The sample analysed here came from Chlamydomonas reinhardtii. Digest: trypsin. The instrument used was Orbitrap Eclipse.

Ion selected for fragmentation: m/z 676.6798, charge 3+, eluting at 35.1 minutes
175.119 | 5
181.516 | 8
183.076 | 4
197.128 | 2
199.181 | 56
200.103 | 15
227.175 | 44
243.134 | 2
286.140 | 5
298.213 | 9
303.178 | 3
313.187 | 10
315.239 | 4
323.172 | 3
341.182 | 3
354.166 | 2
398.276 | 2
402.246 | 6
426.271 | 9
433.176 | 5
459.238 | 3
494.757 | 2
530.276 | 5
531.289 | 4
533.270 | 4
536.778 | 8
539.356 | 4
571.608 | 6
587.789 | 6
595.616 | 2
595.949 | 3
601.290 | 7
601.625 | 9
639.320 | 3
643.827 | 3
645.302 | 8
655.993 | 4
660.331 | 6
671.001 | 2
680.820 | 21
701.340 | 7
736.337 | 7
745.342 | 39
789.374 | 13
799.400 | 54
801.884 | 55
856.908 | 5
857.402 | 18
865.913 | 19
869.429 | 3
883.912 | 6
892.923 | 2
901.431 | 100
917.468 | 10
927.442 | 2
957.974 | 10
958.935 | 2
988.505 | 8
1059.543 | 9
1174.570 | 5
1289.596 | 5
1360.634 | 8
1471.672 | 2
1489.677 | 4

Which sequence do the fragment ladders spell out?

A precursor at m/z 676.6798 with charge 3+ means a neutral mass of 2027.018 Da.

y ladder, read from the C-terminal end, beginning with water plus a proton (19.018):
y1 175.119: +156.101 = R
y2 303.178: +128.059 = Q
y3 402.246: +99.068 = V
y4 531.289: +129.043 = E
y5 660.331: +129.042 = E
y6 789.374: +129.043 = E
y7 917.468: +128.094 = K
y8 988.505: +71.037 = A
y9 1059.543: +71.038 = A
y10 1174.570: +115.027 = D
y11 1289.596: +115.026 = D
y12 1360.634: +71.038 = A
y13 1489.677: +129.043 = E
Step from the final y ion to the whole peptide (MH+): 538.35 = residues left unassigned

b series, N-terminal end first, starting from the mass of a proton (1.007):
b2 227.175: +226.168 = perhaps L/I + L/I
b3 298.213: +71.038 = A
b4 426.271: +128.058 = Q
b5 539.356: +113.085 = L/I

Together the steps give <226.168>AQLEADDAAKEEEVQR, with each open stretch written as its mass. Any L could be I.

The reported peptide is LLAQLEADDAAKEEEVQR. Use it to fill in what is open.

226.168 Da is LL, whose residues add up to 226.168.
Total: 2027.017 Da calculated, 2027.018 Da from the precursor.

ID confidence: 0.99
Peak annotations:
* 901.431 = y16(2+)
* 199.181 = a2
* 801.884 = y14(2+)
* 227.175 = b2
* 745.342 = y13(2+)
* 680.820 = y12(2+)
* 865.913 = y15(2+)
* 857.402 = y15-NH3(2+)
* 200.103 = int(AQ)
* 789.374 = y6
* 313.187 = int(LAQ)
* 957.974 = y17(2+)
* 917.468 = y7
* 1059.543 = y9
* 426.271 = b4
* 298.213 = b3
* 601.625 = y16(3+) 13C
* 1360.634 = y12
* 988.505 = y8
* 645.302 = y11(2+)
* 601.290 = y16(3+)
* 736.337 = y13-H2O(2+)
* 587.789 = y10(2+)
* 660.331 = y5
* 402.246 = y3
* 1289.596 = y11
* 530.276 = y9(2+)
* 856.908 = y15-H2O(2+)
* 175.119 = y1
* 1174.570 = y10
* 539.356 = b5
* 531.289 = y4
* 1489.677 = y13
* 303.178 = y2
* 459.238 = y7(2+)
* 671.001 = precursor-NH3(3+)
* 892.923 = y16-NH3(2+)
* 243.134 = int(LE)
* 494.757 = y8(2+)
* 398.276 = a4
* 1471.672 = y13-H2O